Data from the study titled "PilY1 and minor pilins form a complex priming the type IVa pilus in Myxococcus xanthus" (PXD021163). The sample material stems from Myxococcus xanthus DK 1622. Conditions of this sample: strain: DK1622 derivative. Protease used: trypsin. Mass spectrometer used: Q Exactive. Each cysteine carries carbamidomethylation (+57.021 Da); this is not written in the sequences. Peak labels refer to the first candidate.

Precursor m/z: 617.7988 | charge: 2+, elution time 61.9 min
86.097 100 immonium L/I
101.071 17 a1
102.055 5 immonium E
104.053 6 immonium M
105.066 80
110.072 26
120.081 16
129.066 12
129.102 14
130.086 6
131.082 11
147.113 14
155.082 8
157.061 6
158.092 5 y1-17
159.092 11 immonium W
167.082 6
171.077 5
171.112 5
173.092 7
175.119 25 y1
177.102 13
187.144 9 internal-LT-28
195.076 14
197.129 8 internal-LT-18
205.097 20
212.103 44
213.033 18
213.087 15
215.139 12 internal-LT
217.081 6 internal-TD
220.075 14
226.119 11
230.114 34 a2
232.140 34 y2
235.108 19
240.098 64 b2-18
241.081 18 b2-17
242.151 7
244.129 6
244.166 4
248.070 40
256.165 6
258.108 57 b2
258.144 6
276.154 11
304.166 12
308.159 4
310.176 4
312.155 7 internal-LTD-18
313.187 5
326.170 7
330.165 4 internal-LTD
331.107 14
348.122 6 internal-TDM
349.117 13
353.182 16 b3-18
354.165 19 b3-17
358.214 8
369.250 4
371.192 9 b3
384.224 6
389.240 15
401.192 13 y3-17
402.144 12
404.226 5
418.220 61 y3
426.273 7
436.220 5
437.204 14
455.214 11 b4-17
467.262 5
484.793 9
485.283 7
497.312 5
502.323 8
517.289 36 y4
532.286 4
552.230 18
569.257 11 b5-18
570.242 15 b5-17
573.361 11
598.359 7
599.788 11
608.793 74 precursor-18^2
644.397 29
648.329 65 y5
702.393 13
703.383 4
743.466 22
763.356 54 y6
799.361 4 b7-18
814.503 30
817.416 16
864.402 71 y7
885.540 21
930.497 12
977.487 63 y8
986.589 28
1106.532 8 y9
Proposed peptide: QELTDMVWGR
Confidence: 0.99
Calculated monoisotopic mass: 1233.5812 Da
Precursor error: +1.5 ppm
Bond coverage: 9 of 9
Protein's organism: Myxococcus xanthus
Order not shown by the fragments: none